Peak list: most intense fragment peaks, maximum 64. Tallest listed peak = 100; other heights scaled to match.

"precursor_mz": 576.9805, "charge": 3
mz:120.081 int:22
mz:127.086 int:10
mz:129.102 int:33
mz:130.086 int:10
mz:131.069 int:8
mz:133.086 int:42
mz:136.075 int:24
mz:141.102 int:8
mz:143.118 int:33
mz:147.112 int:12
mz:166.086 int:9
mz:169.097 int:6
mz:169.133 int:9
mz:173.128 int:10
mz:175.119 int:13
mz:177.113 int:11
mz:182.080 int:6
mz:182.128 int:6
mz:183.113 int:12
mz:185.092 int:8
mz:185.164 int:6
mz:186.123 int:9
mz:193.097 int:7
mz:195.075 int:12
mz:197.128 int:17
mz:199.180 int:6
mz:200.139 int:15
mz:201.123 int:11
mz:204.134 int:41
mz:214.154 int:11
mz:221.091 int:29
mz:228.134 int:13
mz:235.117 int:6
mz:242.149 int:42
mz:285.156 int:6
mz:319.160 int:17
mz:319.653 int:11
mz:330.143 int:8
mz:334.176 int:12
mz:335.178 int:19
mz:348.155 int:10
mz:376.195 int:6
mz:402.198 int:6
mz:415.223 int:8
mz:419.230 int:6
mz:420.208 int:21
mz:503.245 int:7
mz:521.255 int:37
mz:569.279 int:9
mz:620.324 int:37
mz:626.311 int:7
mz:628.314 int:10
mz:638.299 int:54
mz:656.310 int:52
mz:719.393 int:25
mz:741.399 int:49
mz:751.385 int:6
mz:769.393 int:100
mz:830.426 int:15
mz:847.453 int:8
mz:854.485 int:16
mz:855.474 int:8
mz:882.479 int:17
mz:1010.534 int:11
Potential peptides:
1. [Carbamidomethyl]-RPNSGSLIQVVTTDGK 60%
2. anything else 40%
Neutral mass: 1727.920 Da
What each peak is:
y1 147.112
y2 204.134
y3 319.160
y4 420.208
y5 521.255
y6 620.324
y7 719.393
y8 847.453
b5 569.279
b6 656.310
b7 769.393
b8 882.479
b9 1010.534
y1-H2O 129.102
y1-NH3 130.086
y2-H2O 186.123
y4-H2O 402.198
y5-H2O 503.245
y8-NH3 830.426
y8-H2O++ 415.223
b6-H2O 638.299
b6-H2O++ 319.653
b7-H2O 751.385
b7-H2O++ 376.195
a6 628.314
a7 741.399
a8 854.485
internal SL-CO 173.128
internal SL-H2O 183.113
internal QV-CO 200.139
internal SL 201.123
internal IQ-CO 214.154
internal QV 228.134
internal IQ 242.149

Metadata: Digestion was done with trypsin. Fragmentation: HCD.